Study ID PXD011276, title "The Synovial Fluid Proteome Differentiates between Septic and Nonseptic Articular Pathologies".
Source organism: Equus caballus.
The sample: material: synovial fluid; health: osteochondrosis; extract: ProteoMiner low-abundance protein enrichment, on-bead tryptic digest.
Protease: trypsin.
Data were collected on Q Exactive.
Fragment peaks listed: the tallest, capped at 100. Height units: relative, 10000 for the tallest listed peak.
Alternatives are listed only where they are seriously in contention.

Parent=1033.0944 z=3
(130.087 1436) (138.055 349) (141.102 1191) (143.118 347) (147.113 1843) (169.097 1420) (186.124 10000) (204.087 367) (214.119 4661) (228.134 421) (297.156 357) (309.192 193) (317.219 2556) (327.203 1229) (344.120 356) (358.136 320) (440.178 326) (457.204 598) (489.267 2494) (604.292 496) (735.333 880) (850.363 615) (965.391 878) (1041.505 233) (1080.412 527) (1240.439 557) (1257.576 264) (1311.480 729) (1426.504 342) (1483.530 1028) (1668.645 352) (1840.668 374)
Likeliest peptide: NVLNNDQKDTDGDGKGDAC[Carbamidomethyl]DDDMDGDGIK
Estimated probability: 0.99
PTMs: carbamidomethylation on C19
Formula: C119H189N37O56S2
Monoisotopic mass: 3096.2520 Da
Bond coverage: 17 of 28
Source protein: Thrombospondin-4 (THBS4, F7E0P3)
Residues: 548-576
Organism: Equus caballus
Neutral mass: 3096.261 Da
Order taken from the database: N1-V2, N4-D9, T10-D11, G12-D13, G14-K15, G25-D26, G27-I28
Assignments:
186.124 → a(2)
214.119 → b(2)
317.219 → y(3)
489.267 → y(5)
147.113 → y(1)
130.087 → y(1)-NH3
327.203 → b(3)
1483.530 → y(14)
735.333 → y(7)
965.391 → y(9)
1311.480 → y(12)
850.363 → y(8)
457.204 → internal LNND
1240.439 → y(11)
1080.412 → y(10)
604.292 → y(6)
228.134 → internal LN
344.120 → internal NND
1668.645 → y(16)
1426.504 → y(13)
358.136 → internal NDQ
1257.576 → b(11)
1041.505 → b(9)
309.192 → b(3)-H2O